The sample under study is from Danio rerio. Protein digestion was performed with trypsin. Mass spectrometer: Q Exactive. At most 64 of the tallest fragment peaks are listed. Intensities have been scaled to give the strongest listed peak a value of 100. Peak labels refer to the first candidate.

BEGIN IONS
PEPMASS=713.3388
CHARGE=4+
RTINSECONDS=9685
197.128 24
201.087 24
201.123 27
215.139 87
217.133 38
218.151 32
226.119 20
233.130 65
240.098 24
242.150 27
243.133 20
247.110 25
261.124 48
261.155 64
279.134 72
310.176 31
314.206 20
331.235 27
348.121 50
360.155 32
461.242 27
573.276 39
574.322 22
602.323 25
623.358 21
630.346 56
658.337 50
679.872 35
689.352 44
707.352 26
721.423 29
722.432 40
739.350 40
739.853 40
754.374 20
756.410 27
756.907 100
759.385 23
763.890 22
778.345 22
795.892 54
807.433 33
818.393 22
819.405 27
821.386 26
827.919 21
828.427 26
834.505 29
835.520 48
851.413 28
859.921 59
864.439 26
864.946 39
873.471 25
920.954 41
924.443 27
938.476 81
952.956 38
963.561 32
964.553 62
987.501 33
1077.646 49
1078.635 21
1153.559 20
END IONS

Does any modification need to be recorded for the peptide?
Yes, specifically oxidation on M4 and oxidation on M19.

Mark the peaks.
261.155 y2 | 821.386 y7 | 739.350 y12^2 | 795.892 y13^2 | 859.921 y14^2 | 924.443 y15^2 | 952.956 y16^2 | 215.139 b2 | 314.206 b3 | 461.242 b4 | 574.322 b5 | 689.352 b6 | 818.393 b7 | 707.352 y12-CH4SO^2 | 763.890 y13-CH4SO^2 | 827.919 y14-CH4SO^2 | 851.413 y14-NH3^2 | 920.954 y16-CH4SO^2 | 197.128 b2-H2O | 739.853 y12^2+i | 828.427 y14-CH4SO^2+i

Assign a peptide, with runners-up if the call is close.
TLVM(ox)LDEQGEQLERIEEGM(ox)DQINK 90%

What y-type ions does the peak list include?
y2, y7, y12, y13, y14, y15 and y16.